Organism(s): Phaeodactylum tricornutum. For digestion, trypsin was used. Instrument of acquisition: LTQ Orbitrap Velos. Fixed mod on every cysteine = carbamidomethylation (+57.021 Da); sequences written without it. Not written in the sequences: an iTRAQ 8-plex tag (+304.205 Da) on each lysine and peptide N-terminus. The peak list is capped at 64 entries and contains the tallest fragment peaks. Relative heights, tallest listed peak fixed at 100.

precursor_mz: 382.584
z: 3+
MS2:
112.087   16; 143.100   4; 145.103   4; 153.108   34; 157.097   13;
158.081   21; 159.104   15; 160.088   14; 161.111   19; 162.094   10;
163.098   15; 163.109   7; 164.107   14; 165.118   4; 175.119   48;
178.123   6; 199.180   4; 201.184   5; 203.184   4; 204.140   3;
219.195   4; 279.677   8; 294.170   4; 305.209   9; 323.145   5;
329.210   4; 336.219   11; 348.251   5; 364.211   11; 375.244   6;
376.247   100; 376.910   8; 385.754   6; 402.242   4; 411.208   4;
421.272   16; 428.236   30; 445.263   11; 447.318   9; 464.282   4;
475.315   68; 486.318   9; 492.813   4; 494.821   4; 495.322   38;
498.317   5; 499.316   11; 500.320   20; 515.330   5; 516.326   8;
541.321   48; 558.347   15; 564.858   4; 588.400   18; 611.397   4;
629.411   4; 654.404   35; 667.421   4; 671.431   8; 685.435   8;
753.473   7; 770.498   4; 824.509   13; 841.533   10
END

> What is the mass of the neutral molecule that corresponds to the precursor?
1144.730 Da, the result of (m/z minus 1.00728) times 3.

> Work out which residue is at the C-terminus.
Arginine [R].

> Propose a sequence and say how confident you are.
AVLLNRR
How sure: 98%

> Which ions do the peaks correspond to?
immonium R-NH3: 112.087
y1: 175.119
y4²⁺: 279.677
y5²⁺: 336.219
a1: 348.251
b1: 376.247
precursor-NH3³⁺: 376.910
y6²⁺: 385.754
y3-NH3: 428.236
y3: 445.263
a2: 447.318
b2: 475.315
b6²⁺: 486.318
y4-NH3: 541.321
y4: 558.347
b3: 588.400
y5-NH3: 654.404
y5: 671.431
y6-NH3: 753.473
y6: 770.498

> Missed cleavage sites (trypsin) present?
1, after R6.

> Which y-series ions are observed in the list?
y1, y3, y4, y5 and y6.

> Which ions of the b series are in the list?
b1, b2, b3 and b6.

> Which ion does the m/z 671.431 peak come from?
At m/z 671.431 the ion is y5, which denotes the last 5 residues (LLNRR), charge 1+.